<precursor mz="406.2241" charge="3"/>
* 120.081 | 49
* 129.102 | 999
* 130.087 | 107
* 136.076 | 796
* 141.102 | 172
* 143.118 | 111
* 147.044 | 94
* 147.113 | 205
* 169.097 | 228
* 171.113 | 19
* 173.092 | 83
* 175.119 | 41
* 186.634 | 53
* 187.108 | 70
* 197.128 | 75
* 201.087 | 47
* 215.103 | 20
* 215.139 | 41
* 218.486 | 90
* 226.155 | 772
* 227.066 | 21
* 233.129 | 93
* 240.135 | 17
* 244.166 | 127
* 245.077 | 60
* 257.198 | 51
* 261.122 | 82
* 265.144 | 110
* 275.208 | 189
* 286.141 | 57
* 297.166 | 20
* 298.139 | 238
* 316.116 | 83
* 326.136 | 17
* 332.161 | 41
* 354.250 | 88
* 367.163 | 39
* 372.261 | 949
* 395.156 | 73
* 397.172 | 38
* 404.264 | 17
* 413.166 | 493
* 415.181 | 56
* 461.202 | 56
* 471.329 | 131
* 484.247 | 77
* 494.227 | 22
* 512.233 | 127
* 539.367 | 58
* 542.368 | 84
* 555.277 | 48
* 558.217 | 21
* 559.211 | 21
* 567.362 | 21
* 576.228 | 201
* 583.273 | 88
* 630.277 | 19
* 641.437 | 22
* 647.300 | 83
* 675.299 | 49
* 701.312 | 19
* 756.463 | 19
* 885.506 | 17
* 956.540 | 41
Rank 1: YPAEDVAVPKK
Match confidence: 0.99
Alternative assignments: none close
Modified residues: none; Formula: C56H89N13O17; Monoisotopic mass: 1215.6499 Da; Precursor mass error: +0.4 ppm; Share of listed intensity explained: 67%; Backbone bonds with an ion: 9 of 10; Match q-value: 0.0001; Protein match: 60S ribosomal protein L6 (AA0117_g6467, A0A177DLR6); Protein positions: 33-43; Observed mass: 1215.650 Da; Cleavage: one end was not made by the enzyme
Fragment annotation:
129.102: y1-H2O
372.261: y3
136.076: immonium Y
413.166: int. PAED
298.139: int. PAE
147.113: y1
576.228: b5
275.208: y2
471.329: y4
512.233: int. PAEDV
130.087: y1-NH3
233.129: a2
354.250: y3-H2O
583.273: int. PAEDVA
542.368: y5
316.116: int. AED
647.300: a6
261.122: b2
286.141: int. DVA
415.181: int. AEDV
461.202: b4
186.634: y3(2+)
257.198: y2-H2O
675.299: b6
956.540: y9
332.161: b3
641.437: y6
558.217: b5-H2O
756.463: y7
885.506: y8

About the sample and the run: Sample details: organism: Alternaria alternata; material: resting conidia. The proteins underwent trypsin digestion. Instrument: Q Exactive.